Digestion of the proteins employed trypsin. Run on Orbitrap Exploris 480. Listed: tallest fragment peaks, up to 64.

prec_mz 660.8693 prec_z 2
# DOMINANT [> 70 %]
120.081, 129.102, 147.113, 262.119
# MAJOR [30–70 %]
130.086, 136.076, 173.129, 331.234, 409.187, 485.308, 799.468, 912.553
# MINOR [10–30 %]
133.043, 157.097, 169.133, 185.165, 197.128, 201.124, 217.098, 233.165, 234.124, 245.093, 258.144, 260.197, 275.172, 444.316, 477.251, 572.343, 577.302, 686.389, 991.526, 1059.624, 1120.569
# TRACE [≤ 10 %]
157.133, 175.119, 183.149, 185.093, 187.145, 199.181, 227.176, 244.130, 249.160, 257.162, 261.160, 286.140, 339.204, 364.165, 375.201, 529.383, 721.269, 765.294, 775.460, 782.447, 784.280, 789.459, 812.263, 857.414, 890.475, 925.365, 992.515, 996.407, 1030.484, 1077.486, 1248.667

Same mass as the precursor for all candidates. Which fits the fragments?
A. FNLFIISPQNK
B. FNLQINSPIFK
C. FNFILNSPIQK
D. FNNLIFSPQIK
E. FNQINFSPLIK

The answer is C. For the b and y ions, the match counts are 7 for A, 4 for B, 10 for C, 6 for D and 4 for E.

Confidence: 99%
Peaks accounted for:
ion	m/z
b2	262.119
imm(F)	120.081
y1	147.113
y1-H2O	129.102
y7	799.468
y1-NH3	130.086
b3	409.187
y4	485.308
y8	912.553
y6	686.389
y9	1059.624
y5	572.343
b2-NH3	245.093
a2	234.124
internal FI-CO	233.165
internal SP-CO	157.097
y2	275.172
y2-NH3	258.144
internal PIQ	339.204
internal SP	185.093
internal IL-CO	199.181
internal NFI	375.201
internal FI	261.160
y2-H2O	257.162
y7-NH3	782.447
internal IL	227.176